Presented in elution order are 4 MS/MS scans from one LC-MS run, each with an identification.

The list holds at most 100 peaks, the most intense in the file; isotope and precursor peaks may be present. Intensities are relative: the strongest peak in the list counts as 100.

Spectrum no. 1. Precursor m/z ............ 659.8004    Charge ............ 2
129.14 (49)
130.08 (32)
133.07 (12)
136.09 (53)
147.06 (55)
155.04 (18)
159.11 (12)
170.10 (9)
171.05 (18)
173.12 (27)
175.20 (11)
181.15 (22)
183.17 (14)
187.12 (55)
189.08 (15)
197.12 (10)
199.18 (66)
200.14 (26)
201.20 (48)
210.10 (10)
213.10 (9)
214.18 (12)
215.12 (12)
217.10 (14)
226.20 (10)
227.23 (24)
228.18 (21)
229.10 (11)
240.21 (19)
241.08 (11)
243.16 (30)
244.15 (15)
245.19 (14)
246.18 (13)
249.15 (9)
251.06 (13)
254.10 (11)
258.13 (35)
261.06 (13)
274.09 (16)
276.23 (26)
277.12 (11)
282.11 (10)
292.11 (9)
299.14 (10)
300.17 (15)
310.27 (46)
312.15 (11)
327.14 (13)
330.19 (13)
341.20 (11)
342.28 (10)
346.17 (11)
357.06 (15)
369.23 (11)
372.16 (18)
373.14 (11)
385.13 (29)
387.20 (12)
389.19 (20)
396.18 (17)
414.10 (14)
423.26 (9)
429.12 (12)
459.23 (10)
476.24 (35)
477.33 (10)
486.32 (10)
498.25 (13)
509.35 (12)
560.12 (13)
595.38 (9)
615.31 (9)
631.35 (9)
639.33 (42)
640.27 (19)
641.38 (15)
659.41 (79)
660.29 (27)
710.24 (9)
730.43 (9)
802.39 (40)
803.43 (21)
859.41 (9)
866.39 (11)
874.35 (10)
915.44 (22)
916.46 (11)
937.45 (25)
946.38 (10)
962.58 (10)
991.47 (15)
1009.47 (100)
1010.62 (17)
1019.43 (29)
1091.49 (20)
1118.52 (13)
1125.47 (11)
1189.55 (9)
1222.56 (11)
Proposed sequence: EAVC[+57.0215]EVALDYK + a sodium ion in place of a proton (+21.982 Da) (site open)
How sure: 90%
From protein: Spectrin beta chain, non-erythrocytic 1 (SPTBN1, Q01082)
Peak assignments:
1009.47: b9
147.06: y1
136.09: immonium Y
129.14: y1-18
201.20: b2
310.27: y2
1019.43: y8
173.12: a2
1010.62: b9 iso1
300.17: b3
991.47: b9-18
183.17: b2-18
560.12: y4 or y9(2+)
1118.52: y9
282.11: b3-18
859.41: y7
730.43: y6
631.35: y5
292.11: y2-18
1189.55: y10

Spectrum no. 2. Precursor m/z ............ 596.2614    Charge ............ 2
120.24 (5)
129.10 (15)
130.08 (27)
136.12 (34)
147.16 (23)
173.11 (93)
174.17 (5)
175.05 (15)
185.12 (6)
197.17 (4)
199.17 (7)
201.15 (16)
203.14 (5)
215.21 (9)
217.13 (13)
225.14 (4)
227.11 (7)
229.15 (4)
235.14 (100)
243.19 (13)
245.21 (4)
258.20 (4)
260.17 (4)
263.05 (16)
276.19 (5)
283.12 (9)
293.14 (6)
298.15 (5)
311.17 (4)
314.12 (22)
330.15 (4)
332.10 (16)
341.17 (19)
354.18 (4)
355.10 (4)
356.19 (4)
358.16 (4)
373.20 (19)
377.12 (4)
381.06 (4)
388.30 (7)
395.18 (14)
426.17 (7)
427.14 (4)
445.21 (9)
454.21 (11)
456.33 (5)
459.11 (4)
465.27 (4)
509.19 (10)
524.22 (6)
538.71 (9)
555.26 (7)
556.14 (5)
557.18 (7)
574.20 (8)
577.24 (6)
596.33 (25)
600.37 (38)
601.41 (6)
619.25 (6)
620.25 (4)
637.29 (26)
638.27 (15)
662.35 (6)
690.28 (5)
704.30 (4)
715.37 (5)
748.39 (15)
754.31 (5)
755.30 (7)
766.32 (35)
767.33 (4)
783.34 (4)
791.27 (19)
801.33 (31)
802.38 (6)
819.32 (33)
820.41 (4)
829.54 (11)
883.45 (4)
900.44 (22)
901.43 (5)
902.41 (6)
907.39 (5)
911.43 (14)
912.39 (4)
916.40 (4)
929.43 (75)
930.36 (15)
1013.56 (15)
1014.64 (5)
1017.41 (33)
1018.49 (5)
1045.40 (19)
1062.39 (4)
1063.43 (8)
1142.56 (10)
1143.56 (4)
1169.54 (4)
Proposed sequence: DFYELEPEK and a sodium ion in place of a proton (+21.982 Da), position not fixed by the fragments
How sure: 90%
From protein: Glycogen phosphorylase, brain form (PYGB, P11216)
Peak assignments:
235.14: a2
929.43: y7
766.32: y6
136.12: immonium Y
1017.41: a8
819.32: b6
801.33: b6-18
130.08: y1-17
637.29: y5
147.16: y1
791.27: a6
1045.40: b8
373.20: y3
263.05: b2
129.10: y1-18
748.39: y6-18
930.36: y7 iso1
911.43: y7-18
538.71: y8(2+)
426.17: b3
555.26: b4
802.38: b6-18 iso1
524.22: y4
619.25: y5-18
276.19: y2
767.33: y6 iso1
258.20: y2-18
916.40: b7
820.41: b6 iso1
245.21: b2-18

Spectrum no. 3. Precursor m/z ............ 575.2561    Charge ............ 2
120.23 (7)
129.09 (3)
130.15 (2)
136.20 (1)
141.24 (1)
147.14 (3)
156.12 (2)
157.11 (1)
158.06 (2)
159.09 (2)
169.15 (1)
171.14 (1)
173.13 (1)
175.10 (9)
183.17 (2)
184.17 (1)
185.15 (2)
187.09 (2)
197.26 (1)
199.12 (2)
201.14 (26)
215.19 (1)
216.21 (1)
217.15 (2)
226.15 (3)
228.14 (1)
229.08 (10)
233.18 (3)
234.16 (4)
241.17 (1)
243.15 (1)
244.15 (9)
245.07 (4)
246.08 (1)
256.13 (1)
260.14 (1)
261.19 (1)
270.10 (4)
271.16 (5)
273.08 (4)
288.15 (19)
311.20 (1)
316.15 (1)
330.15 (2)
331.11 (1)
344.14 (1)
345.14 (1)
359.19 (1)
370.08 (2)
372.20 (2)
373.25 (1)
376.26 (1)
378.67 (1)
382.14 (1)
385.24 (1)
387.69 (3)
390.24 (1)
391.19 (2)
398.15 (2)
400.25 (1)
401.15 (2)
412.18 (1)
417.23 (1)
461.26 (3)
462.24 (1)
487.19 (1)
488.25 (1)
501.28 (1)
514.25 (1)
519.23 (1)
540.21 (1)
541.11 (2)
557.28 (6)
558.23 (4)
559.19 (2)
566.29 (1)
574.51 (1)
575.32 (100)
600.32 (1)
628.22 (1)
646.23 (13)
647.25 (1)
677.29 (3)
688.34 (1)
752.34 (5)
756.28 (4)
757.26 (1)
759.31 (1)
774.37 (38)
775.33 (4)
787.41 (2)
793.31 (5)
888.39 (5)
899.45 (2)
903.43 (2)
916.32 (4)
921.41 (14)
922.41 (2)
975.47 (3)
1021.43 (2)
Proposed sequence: DLFPYEESK plus a sodium ion in place of a proton (+21.982 Da), site not determined
How sure: 90%
From protein: Hepatoma-derived growth factor (HDGF, P51858)
Peak assignments:
774.37: y6
201.14: a2
921.41: y7
229.08: b2
120.23: immonium F
888.39: a7
756.28: y6-18
775.33: y6 iso1
234.16: y2
916.32: b7
387.69: y6(2+)
129.09: y1-18
147.14: y1
677.29: y5
903.43: y7-18
217.15: y2-17
922.41: y7 iso1
385.24: y3
376.26: b3
514.25: y4

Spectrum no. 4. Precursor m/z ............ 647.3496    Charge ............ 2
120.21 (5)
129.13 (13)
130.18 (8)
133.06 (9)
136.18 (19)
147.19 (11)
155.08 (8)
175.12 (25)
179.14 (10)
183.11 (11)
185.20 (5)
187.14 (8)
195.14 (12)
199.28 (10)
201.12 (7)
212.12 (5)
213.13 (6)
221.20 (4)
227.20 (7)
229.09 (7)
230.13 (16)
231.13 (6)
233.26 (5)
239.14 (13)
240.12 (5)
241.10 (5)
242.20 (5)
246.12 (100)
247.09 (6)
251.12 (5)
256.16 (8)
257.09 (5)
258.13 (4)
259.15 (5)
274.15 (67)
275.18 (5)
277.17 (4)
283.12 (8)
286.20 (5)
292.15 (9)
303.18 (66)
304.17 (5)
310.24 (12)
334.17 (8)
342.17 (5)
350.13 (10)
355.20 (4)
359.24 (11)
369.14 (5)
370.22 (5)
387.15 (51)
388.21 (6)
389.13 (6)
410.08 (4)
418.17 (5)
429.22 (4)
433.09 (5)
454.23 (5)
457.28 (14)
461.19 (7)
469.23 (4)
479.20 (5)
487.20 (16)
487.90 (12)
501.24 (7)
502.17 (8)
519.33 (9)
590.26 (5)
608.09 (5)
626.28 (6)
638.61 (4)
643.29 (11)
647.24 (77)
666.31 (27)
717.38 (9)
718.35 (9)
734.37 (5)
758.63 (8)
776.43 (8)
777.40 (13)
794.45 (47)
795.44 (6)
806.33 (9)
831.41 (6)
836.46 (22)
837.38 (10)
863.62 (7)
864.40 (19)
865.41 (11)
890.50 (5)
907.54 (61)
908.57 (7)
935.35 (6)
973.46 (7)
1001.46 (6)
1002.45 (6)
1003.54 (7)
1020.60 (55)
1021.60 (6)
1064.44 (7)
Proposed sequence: C[+57.0215]LLLQFTDKR
How sure: 99%
Termini: one end was not made by the enzyme
Peak assignments:
246.12: a2
274.15: b2
303.18: y2
907.54: y7
1020.60: y8
387.15: b3
794.45: y6
666.31: y5
175.12: y1
777.40: y6-17
359.24: a3
519.33: y4
133.06: a1
334.17: y5(2+)
256.16: b2-18
776.43: y6-18
908.57: y7 iso1
501.24: y4-18
973.46: b8-18
1003.54: y8-17
1021.60: y8 iso1
388.21: b3 iso1
795.44: y6 iso1
890.50: y7-17
286.20: y2-17
418.17: y3
369.14: b3-18
120.21: immonium F

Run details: The sample was prepared from Homo sapiens. Peptides were generated by digestion with trypsin. The mass spectrometer used was Q Exactive HF, with HCD as the fragmentation method. MS2 resolution: low (0.5 m/z tolerance).